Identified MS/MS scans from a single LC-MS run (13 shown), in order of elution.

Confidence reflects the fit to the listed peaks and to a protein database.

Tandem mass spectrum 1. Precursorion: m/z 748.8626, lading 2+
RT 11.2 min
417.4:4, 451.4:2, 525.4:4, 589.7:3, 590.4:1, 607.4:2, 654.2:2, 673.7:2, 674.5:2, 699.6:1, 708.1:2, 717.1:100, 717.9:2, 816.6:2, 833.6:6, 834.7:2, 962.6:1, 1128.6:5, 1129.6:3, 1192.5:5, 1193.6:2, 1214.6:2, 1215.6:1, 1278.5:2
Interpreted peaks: 417.4 [y4^2+]; 451.4 [y1]; 525.4 [y6^2+]; 607.4 [y2]; 833.6 [y4]; 834.7 [y4 M+1]
Best candidate: (ac)-M(ox)EESEPERK(itraq8) (90%)

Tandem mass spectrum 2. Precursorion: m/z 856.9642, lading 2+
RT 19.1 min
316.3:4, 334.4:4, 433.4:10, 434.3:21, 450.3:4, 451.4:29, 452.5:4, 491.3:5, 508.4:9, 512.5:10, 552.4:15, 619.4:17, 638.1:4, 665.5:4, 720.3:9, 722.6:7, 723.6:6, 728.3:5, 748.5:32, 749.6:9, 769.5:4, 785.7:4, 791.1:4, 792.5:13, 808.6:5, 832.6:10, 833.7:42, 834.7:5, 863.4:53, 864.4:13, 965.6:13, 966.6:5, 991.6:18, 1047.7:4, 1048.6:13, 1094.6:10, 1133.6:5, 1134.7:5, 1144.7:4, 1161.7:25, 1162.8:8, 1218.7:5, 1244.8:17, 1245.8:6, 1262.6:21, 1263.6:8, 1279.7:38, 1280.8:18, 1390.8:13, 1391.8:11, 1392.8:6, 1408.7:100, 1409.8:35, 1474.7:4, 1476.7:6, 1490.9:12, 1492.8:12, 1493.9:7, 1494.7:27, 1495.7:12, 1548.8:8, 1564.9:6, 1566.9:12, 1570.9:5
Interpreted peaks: 433.4 [y1-H2O]; 434.3 [b1]; 451.4 [y1]; 452.5 [y1 M+1]; 491.3 [b2]; 552.4 [y2]; 619.4 [b3]; 665.5 [y3]; 722.6 [y4]; 748.5 [b4]; 749.6 [b4 M+1]; 832.6 [y5-H2O]; 863.4 [b5]; 864.4 [b5 M+1]; 965.6 [y6]; 966.6 [y6 M+1]; 991.6 [b6]; 1048.6 [b7]; 1094.6 [y7]; 1133.6 [a8]; 1144.7 [b8-NH3]; 1161.7 [b8]; 1162.8 [b8 M+1]; 1262.6 [b9]; 1263.6 [b9 M+1]; 1279.7 [y9]; 1280.8 [y9 M+1]
Best candidate: (itraq8)-EGQEDQGLTK(itraq8) (99%)

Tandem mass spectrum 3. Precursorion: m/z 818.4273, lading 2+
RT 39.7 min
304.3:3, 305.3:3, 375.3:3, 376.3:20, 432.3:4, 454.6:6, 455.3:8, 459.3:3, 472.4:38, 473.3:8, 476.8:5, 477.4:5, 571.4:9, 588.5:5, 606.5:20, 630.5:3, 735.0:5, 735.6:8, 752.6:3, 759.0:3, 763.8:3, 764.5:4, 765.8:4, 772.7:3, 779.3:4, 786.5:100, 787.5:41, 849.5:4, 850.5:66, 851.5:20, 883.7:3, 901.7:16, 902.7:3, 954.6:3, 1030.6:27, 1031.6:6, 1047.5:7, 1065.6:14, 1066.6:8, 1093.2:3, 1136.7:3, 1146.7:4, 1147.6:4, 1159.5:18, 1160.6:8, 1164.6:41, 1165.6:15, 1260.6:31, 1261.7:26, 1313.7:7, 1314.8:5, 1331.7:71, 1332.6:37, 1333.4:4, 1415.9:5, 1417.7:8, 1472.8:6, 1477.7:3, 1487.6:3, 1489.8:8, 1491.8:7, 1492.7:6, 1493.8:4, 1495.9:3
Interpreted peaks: 375.3 [y3]; 376.3 [b1]; 455.3 [y4-NH3]; 459.3 [b2-H2O]; 472.4 [y4]; 473.3 [y4 M+1]; 477.4 [b2]; 571.4 [y5]; 588.5 [b3-H2O]; 606.5 [b3]; 735.6 [b4]; 786.5 [y7]; 787.5 [y7 M+1]; 850.5 [b5]; 851.5 [b5 M+1]; 901.7 [y8]; 902.7 [y8 M+1]; 1030.6 [y9]; 1031.6 [y9 M+1]; 1047.5 [b7-H2O]; 1065.6 [b7]; 1066.6 [b7 M+1]; 1136.7 [a8]; 1146.7 [b8-H2O]; 1159.5 [y10]; 1160.6 [y10 M+1]; 1164.6 [b8]; 1165.6 [b8 M+1]; 1260.6 [y11]; 1261.7 [b9]; 1331.7 [b10-NH3]; 1332.6 [b10-NH3 M+1]
Best candidate: (itraq8)-ATEEDSQVPSIR (99%)

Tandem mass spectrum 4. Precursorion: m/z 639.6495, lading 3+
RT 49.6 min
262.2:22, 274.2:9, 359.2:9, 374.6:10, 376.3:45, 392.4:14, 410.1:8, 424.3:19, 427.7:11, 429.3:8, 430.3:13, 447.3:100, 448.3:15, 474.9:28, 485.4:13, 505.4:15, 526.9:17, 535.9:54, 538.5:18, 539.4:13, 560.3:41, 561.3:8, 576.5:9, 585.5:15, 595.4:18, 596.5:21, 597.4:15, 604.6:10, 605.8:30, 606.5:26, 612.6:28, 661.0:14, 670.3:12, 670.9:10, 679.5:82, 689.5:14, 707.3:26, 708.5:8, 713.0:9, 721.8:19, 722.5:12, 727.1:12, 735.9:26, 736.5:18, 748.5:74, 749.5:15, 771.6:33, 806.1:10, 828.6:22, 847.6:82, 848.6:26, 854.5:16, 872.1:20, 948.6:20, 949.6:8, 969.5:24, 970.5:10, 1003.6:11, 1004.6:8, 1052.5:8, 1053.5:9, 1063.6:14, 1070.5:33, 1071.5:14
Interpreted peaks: 262.2 [y2]; 359.2 [y3-NH3]; 376.3 [y3]; 392.4 [b1]; 427.7 [y7^2+]; 429.3 [y4-H2O]; 430.3 [y4-NH3]; 447.3 [y4]; 448.3 [y4 M+1]; 485.4 [y8^2+]; 505.4 [b2]; 535.9 [y9^2+]; 560.3 [y5]; 561.3 [y5 M+1]; 585.5 [y10^2+]; 605.8 [b8^2+]; 679.5 [b9^2+]; 727.1 [b10-H2O^2+]; 735.9 [b10^2+]; 748.5 [b4]; 749.5 [b4 M+1]; 771.6 [b11^2+]; 828.6 [b12^2+]; 847.6 [b5]; 848.6 [b5 M+1]; 854.5 [y7]; 872.1 [b13^2+]; 948.6 [b6]; 949.6 [b6 M+1]; 969.5 [y8]; 970.5 [y8 M+1]; 1053.5 [y9-NH3]; 1063.6 [b7]; 1070.5 [y9]; 1071.5 [y9 M+1]
Best candidate: (itraq8)-SLDQVTDM(ox)M(ox)IANSR (99%)

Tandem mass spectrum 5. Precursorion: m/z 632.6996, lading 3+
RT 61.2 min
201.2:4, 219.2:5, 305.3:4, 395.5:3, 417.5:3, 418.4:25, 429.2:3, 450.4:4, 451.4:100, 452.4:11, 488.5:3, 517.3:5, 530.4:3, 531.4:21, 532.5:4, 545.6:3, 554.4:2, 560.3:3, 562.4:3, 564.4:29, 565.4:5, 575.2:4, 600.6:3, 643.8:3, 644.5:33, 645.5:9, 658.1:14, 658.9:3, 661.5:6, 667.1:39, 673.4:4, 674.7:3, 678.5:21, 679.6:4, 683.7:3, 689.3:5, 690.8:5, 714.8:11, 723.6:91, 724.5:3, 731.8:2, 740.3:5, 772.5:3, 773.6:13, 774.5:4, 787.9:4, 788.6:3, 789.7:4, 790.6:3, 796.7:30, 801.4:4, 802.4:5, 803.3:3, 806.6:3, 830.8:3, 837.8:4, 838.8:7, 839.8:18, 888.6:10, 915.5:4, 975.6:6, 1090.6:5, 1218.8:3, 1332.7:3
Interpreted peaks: 418.4 [b1]; 451.4 [y1]; 452.4 [y1 M+1]; 488.5 [b6^2+]; 531.4 [b2]; 532.5 [b2 M+1]; 562.4 [y7^2+]; 564.4 [y2]; 565.4 [y2 M+1]; 644.5 [b3]; 645.5 [b3 M+1]; 658.1 [b9-H2O^2+]; 661.5 [y3-NH3]; 667.1 [b9^2+]; 678.5 [y3]; 679.6 [y3 M+1]; 714.8 [b10-H2O^2+]; 723.6 [b10^2+]; 773.6 [b4]; 774.5 [b4 M+1]; 788.6 [y4-H2O]; 806.6 [y4]; 888.6 [b5]; 975.6 [b6]; 1090.6 [b7]; 1218.8 [b8]; 1332.7 [b9]
Best candidate: (itraq8)-ILIEDSDQNLK(itraq8) (99%)

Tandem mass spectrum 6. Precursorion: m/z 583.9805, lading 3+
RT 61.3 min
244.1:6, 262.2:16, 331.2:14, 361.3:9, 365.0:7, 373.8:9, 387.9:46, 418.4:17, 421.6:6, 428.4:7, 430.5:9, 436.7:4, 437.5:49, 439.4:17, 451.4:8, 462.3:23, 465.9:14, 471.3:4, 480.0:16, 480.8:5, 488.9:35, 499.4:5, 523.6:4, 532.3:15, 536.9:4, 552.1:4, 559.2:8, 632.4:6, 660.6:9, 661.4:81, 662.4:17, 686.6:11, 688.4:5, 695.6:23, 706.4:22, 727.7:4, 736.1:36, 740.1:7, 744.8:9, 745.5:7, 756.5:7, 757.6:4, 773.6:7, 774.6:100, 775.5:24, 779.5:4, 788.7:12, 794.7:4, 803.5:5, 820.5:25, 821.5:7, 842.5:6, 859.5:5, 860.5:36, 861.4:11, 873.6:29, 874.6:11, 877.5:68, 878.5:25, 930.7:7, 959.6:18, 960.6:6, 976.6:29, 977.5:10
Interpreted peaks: 244.1 [y2-H2O]; 262.2 [y2]; 361.3 [y3]; 387.9 [b4^2+]; 418.4 [b1]; 437.5 [b5^2+]; 439.4 [y8^2+]; 462.3 [y4]; 465.9 [b6^2+]; 488.9 [y9^2+]; 532.3 [b2]; 661.4 [b3]; 662.4 [b3 M+1]; 686.6 [b10-H2O^2+]; 695.6 [b10^2+]; 706.4 [y6]; 736.1 [b11-H2O^2+]; 744.8 [b11^2+]; 756.5 [b4-H2O]; 757.6 [b4-H2O M+1]; 774.6 [b4]; 775.5 [b4 M+1]; 779.5 [b12-H2O^2+]; 788.7 [b12^2+]; 820.5 [y7]; 821.5 [y7 M+1]; 873.6 [b5]; 874.6 [b5 M+1]; 877.5 [y8]; 878.5 [y8 M+1]; 930.7 [b6]; 976.6 [y9]; 977.5 [y9 M+1]
Best candidate: (itraq8)-LNEIVGNEDTVSR (99%)

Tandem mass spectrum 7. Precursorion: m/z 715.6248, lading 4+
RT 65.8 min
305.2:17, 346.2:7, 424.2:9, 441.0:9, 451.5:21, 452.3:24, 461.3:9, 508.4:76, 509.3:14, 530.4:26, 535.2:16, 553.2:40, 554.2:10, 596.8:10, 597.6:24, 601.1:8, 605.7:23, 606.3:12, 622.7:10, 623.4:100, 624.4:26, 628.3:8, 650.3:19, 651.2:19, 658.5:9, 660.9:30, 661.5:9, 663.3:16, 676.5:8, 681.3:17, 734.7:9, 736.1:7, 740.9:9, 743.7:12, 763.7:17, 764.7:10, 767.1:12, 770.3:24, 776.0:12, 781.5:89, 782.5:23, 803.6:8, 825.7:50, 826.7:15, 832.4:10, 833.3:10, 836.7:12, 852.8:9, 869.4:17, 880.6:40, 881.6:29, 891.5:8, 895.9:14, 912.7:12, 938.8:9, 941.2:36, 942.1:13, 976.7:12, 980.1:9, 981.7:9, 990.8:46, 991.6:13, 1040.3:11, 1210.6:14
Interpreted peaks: 305.2 [b2]; 424.2 [a3]; 441.0 [y6^2+]; 451.5 [y1]; 452.3 [b3]; 508.4 [y2]; 509.3 [y2 M+1]; 535.2 [b4-H2O]; 553.2 [b4]; 554.2 [b4 M+1]; 623.4 [y3]; 624.4 [y3 M+1]; 663.3 [b5-H2O]; 676.5 [y4-H2O]; 681.3 [b5]; 767.1 [b11-H2O^2+]; 776.0 [b11^2+]; 781.5 [y5]; 782.5 [y5 M+1]; 803.6 [y18^3+]; 825.7 [y14^2+]; 832.4 [b12^2+]; 852.8 [y19^3+]; 880.6 [y6]; 881.6 [y6 M+1]; 912.7 [b13^2+]; 941.2 [b14^2+]; 981.7 [b15-H2O^2+]; 990.8 [b15^2+]; 1040.3 [b16^2+]; 1210.6 [b7]
Best candidate: (ac)-M(ox)DFTQPK(itraq8)PATALC(cam)GVVSADGK(itraq8) (99%)

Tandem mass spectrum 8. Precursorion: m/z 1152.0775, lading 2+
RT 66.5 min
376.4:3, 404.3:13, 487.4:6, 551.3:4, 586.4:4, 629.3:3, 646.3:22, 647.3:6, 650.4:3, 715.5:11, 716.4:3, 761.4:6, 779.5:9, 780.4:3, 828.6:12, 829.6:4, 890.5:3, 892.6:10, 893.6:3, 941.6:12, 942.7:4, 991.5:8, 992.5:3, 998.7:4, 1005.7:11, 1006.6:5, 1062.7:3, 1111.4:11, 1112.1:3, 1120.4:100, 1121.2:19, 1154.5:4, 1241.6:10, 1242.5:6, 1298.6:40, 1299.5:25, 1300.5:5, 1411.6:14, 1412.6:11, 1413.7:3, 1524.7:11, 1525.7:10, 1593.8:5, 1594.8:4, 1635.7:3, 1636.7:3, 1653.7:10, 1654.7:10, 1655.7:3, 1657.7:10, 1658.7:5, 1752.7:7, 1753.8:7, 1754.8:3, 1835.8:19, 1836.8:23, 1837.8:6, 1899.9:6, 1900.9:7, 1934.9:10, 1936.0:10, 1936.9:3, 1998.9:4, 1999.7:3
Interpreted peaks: 376.4 [a1]; 404.3 [b1]; 487.4 [y9-H2O^2+]; 551.3 [b2]; 629.3 [y6-NH3]; 646.3 [y6]; 647.3 [y6 M+1]; 650.4 [b3]; 779.5 [b4]; 780.4 [b4 M+1]; 890.5 [y8]; 892.6 [b5]; 893.6 [b5 M+1]; 941.6 [y17-H2O^2+]; 991.5 [y9]; 992.5 [y9 M+1]; 1005.7 [b6]; 1006.6 [b6 M+1]; 1062.7 [b7]; 1154.5 [y10]; 1241.6 [y11]; 1242.5 [y11 M+1]; 1298.6 [y12]; 1299.5 [y12 M+1]; 1411.6 [y13]; 1412.6 [y13 M+1]; 1524.7 [y14]; 1525.7 [y14 M+1]; 1635.7 [y15-H2O]; 1653.7 [y15]; 1654.7 [y15 M+1]; 1657.7 [b12]; 1658.7 [b12 M+1]; 1752.7 [y16]; 1899.9 [y17]; 1900.9 [y17 M+1]
Best candidate: (itraq8)-VM(ox)VELLGSYTEDNASQAR (99%)

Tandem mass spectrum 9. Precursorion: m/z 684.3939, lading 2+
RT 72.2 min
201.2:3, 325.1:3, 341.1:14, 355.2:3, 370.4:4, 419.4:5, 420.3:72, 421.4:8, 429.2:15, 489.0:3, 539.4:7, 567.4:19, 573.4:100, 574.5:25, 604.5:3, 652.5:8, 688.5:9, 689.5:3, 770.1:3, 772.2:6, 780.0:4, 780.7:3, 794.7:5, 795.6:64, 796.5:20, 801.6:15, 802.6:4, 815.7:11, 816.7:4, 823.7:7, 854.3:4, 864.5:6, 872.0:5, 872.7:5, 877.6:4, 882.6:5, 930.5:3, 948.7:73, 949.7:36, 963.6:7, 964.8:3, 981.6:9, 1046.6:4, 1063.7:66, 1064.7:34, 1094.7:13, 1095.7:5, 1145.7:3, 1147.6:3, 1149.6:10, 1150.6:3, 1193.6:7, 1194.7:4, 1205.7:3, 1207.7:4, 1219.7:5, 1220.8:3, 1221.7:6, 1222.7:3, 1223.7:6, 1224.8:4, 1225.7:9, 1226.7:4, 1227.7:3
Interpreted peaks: 420.3 [b1]; 421.4 [b1 M+1]; 539.4 [a2]; 567.4 [b2]; 573.4 [y5]; 574.5 [y5 M+1]; 652.5 [a3]; 688.5 [y6]; 689.5 [y6 M+1]; 795.6 [b4]; 796.5 [b4 M+1]; 801.6 [y7]; 802.6 [y7 M+1]; 864.5 [b5-H2O]; 882.6 [b5]; 948.7 [y8]; 949.7 [y8 M+1]; 963.6 [b6-H2O]; 964.8 [b6-H2O M+1]; 981.6 [b6]; 1094.7 [b7]; 1095.7 [b7 M+1]
Best candidate: (itraq8)-DFIDSVLVR (99%)

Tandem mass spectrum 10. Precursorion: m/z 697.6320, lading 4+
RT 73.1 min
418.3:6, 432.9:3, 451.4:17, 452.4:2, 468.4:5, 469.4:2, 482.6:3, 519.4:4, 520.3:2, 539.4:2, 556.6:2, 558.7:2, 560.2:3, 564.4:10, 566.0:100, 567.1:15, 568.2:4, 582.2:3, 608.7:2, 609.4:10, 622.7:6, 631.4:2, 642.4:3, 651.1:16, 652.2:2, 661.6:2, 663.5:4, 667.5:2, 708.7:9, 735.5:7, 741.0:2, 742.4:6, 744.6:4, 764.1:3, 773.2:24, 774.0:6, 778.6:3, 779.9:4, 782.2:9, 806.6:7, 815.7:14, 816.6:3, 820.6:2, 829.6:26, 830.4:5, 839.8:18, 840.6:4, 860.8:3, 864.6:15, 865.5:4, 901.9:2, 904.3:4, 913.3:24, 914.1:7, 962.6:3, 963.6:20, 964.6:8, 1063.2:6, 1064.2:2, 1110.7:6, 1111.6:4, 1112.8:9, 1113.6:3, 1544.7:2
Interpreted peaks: 418.3 [b1]; 451.4 [y1]; 452.4 [y1 M+1]; 519.4 [b2]; 564.4 [y2]; 566.0 [y7^2+]; 609.4 [y13^3+]; 651.1 [y9^2+]; 663.5 [y3]; 708.7 [y10^2+]; 735.5 [b4]; 744.6 [b10^2+]; 764.1 [b11-H2O^2+]; 773.2 [b11^2+ or y11-H2O^2+]; 778.6 [y4]; 782.2 [y11^2+]; 820.6 [b12-H2O^2+]; 829.6 [b12^2+]; 839.8 [y12^2+]; 864.6 [b5]; 865.5 [b5 M+1]; 913.3 [y13^2+]; 962.6 [y14^2+]; 963.6 [b6]; 964.6 [b6 M+1]; 1063.2 [b16^2+]; 1110.7 [b7]; 1111.6 [b7 M+1]; 1112.8 [b17^2+ or y7-H2O]; 1544.7 [b11]
Best candidate: (itraq8)-LTSEEVFDM(ox)DGIPRVDVLK(itraq8) (99%)

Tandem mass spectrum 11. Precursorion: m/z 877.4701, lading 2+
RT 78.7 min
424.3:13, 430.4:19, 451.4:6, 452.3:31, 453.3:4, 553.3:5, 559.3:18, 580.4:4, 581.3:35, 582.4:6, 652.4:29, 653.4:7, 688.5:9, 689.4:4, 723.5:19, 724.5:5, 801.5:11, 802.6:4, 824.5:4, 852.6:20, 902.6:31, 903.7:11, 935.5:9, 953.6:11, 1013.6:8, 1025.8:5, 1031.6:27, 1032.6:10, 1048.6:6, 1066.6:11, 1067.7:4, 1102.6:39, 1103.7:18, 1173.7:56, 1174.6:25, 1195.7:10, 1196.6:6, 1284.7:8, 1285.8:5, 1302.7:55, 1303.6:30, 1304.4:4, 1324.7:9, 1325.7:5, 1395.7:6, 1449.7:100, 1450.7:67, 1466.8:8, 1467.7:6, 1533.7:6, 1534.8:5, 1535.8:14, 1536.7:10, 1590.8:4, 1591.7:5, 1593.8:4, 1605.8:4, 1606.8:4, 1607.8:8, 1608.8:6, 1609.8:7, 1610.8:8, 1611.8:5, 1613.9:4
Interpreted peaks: 424.3 [a1]; 430.4 [y4]; 452.3 [b1]; 453.3 [b1 M+1]; 553.3 [a2]; 559.3 [y5]; 581.3 [b2]; 582.4 [b2 M+1]; 652.4 [b3]; 653.4 [b3 M+1]; 688.5 [y6]; 689.4 [y6 M+1]; 723.5 [b4]; 724.5 [b4 M+1]; 801.5 [y7]; 802.6 [y7 M+1]; 824.5 [a5]; 852.6 [b5]; 902.6 [y8]; 903.7 [y8 M+1]; 935.5 [b6-H2O]; 953.6 [b6]; 1013.6 [y9-H2O]; 1031.6 [y9]; 1032.6 [y9 M+1]; 1048.6 [b7-H2O]; 1066.6 [b7]; 1067.7 [b7 M+1]; 1102.6 [y10]; 1103.7 [y10 M+1]; 1173.7 [y11]; 1174.6 [y11 M+1]; 1195.7 [b8]; 1196.6 [b8 M+1]; 1284.7 [y12-H2O]; 1302.7 [y12]; 1303.6 [y12 M+1]; 1324.7 [b9]; 1325.7 [b9 M+1]; 1395.7 [b10]; 1466.8 [b11]; 1467.7 [b11 M+1]
Best candidate: (itraq8)-FEAAETLEEAALR (99%)

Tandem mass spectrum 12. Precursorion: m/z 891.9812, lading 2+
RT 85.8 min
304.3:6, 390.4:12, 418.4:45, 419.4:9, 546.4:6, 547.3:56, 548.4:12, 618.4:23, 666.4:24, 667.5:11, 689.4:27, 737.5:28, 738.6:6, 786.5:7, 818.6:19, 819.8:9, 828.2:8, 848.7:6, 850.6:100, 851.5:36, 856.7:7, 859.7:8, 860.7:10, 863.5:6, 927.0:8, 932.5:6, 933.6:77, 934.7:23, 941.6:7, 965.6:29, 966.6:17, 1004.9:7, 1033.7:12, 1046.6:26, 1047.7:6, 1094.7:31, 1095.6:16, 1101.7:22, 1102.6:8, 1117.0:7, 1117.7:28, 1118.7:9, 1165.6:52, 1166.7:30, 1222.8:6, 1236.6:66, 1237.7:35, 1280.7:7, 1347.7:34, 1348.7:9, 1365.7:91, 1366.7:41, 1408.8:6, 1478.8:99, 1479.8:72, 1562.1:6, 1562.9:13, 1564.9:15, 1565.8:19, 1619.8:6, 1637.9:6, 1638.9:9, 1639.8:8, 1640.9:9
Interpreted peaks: 390.4 [a1]; 418.4 [b1]; 419.4 [b1 M+1]; 547.3 [b2]; 548.4 [b2 M+1]; 618.4 [b3]; 666.4 [y5]; 667.5 [y5 M+1]; 689.4 [b4]; 737.5 [y6]; 738.6 [y6 M+1]; 818.6 [b5]; 850.6 [y7]; 851.5 [y7 M+1]; 933.6 [b6]; 934.7 [b6 M+1]; 965.6 [y8]; 966.6 [y8 M+1]; 1046.6 [b7]; 1047.7 [b7 M+1]; 1094.7 [y9]; 1095.6 [y9 M+1]; 1117.7 [b8]; 1118.7 [b8 M+1]; 1165.6 [y10]; 1166.7 [y10 M+1]; 1236.6 [y11]; 1237.7 [y11 M+1]; 1280.7 [b9]; 1365.7 [y12]; 1366.7 [y12 M+1]; 1408.8 [b10]
Best candidate: (itraq8)-LEAAEDIAYQLSR (99%)

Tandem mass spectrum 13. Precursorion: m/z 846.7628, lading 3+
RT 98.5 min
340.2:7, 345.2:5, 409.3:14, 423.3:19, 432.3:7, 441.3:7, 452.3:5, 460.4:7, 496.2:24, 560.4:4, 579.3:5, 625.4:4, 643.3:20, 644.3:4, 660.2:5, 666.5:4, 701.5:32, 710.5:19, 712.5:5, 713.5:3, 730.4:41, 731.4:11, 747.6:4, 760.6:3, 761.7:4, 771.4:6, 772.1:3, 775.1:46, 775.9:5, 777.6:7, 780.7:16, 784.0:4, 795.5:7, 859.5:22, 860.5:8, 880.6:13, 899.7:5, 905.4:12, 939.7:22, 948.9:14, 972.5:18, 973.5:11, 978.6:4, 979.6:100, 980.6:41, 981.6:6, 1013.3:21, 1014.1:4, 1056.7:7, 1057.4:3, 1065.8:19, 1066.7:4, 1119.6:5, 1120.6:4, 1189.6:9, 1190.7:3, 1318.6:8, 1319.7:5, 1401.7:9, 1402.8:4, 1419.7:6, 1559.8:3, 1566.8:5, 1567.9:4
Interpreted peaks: 409.3 [y3]; 452.3 [b1]; 496.2 [y4]; 560.4 [y9^2+]; 625.4 [y5-H2O]; 643.3 [y5]; 644.3 [y5 M+1]; 701.5 [b10-H2O^2+]; 710.5 [b10^2+]; 730.4 [y6]; 731.4 [y6 M+1]; 771.4 [y13-H2O^2+]; 775.1 [b11-H2O^2+]; 780.7 [y13^2+]; 784.0 [b11^2+]; 859.5 [y7]; 860.5 [y7 M+1]; 880.6 [b5]; 905.4 [b13^2+]; 939.7 [b14-H2O^2+]; 948.9 [b14^2+]; 972.5 [y8]; 973.5 [y8 M+1]; 978.6 [y17-H2O^2+]; 979.6 [b6]; 980.6 [b6 M+1]; 1013.3 [b15-H2O^2+]; 1056.7 [b16-H2O^2+]; 1065.8 [b16^2+]; 1119.6 [y9]; 1120.6 [y9 M+1]; 1189.6 [b8]; 1190.7 [b8 M+1]; 1401.7 [b10-H2O]; 1402.8 [b10-H2O M+1]; 1419.7 [b10]; 1559.8 [y13]; 1566.8 [b11]; 1567.9 [b11 M+1]
Best candidate: (itraq8)-FLEGEVPLETFLESFSSM(ox)R (99%)

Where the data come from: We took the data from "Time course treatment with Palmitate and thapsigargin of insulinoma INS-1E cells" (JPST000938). Species of origin: Rattus rattus. Sample conditions: material: INS-1E insulinoma cells; strain: INS-1E. The proteins underwent trypsin digestion. The instrument in this experiment was LTQ Orbitrap Velos; ions were fragmented by CID. Fragment tolerance: 0.5 m/z.